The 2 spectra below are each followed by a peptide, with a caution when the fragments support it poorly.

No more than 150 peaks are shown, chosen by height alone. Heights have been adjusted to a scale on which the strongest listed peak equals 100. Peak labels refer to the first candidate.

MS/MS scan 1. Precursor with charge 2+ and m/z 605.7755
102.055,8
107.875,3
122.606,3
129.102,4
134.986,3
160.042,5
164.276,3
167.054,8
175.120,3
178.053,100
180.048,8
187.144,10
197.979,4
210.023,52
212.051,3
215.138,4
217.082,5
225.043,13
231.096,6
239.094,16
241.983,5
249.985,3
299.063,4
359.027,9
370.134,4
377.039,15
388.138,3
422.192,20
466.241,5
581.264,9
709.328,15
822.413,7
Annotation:
175.120  y1
466.241  y3
581.264  y4
709.328  y5
822.413  y6
388.138  b3
102.055  a1
231.096  a2
Sequences that fit: {"EEELQDYQR picked at isotope +1": "85%"}
Precursor neutral mass: 1209.536 Da (M+1 peak)

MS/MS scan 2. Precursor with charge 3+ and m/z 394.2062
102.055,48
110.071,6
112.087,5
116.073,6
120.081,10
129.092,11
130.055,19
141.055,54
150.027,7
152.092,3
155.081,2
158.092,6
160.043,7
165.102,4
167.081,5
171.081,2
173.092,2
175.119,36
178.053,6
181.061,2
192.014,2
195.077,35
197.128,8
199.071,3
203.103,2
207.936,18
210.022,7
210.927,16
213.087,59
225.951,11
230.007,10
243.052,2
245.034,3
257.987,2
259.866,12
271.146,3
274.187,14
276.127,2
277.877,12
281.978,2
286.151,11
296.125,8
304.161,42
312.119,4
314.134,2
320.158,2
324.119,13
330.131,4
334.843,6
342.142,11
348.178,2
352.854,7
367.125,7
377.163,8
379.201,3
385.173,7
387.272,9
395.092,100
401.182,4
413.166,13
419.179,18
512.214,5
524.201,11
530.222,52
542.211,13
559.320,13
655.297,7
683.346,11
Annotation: -
Sequences that fit: unassigned
Precursor neutral mass: 1179.597 Da

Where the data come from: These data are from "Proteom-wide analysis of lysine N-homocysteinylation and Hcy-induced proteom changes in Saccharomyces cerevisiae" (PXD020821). The proteins had been digested by trypsin. The instrument in this experiment was Q Exactive.